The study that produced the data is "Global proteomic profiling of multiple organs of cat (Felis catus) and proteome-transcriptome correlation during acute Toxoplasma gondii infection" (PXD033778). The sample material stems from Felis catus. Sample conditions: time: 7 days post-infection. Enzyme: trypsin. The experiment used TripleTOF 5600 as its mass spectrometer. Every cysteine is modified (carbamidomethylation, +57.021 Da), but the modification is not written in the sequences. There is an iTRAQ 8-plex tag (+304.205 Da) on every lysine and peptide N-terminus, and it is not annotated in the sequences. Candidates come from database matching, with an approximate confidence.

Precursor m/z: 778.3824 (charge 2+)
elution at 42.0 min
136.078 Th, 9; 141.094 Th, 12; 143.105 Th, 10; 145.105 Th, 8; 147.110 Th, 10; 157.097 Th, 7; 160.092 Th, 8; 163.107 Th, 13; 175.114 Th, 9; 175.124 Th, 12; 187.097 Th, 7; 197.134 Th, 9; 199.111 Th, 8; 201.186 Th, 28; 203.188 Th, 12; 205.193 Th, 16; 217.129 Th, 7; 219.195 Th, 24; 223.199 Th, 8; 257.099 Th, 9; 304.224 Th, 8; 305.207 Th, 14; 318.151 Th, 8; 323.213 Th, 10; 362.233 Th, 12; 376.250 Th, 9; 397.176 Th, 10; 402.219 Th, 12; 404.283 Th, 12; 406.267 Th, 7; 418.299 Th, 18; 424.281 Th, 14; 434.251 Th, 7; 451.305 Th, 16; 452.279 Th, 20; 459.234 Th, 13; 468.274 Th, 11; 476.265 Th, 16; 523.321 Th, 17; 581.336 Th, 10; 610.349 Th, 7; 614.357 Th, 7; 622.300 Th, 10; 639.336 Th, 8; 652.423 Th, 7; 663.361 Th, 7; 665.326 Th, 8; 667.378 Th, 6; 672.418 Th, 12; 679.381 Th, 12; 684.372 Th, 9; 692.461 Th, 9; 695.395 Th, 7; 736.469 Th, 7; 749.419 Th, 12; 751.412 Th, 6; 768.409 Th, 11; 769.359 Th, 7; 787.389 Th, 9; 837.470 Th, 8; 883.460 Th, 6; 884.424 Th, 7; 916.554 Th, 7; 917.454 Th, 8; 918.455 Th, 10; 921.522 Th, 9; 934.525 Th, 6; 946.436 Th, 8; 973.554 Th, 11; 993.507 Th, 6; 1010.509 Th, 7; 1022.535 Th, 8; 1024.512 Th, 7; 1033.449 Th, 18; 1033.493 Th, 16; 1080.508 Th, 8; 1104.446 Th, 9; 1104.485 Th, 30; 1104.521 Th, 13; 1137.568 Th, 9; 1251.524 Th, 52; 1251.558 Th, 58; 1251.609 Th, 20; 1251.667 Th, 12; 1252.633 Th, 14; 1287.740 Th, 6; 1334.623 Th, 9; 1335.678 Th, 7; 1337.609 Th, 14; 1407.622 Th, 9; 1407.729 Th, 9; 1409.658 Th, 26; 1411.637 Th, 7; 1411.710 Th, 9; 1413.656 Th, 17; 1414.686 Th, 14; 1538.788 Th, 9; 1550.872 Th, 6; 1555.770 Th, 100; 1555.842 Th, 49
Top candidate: FASCFYGPFR, firm
Modified residues: only the fixed ones | Backbone bonds with an ion: 5 of 9 | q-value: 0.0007 | Source protein: Delta-aminolevulinic acid dehydratase (ALAD, A0ABI7XYL0) | Residues: 200-209 | Protein's organism: Felis catus | Order not fixed by the main ion series: C4-F5, G7-R10
Identified fragments:
ion	m/z
immonium Y	136.078
y3-NH3	402.219
a1	424.281
b1	452.279
y4-NH3	459.234
y4	476.265
b2	523.321
b3	610.349
y5-NH3	622.300
y5	639.336
y6-NH3	769.359
b5	917.454
y7	946.436
y8	1033.449
b6	1080.508
y9	1104.485
prec	1555.770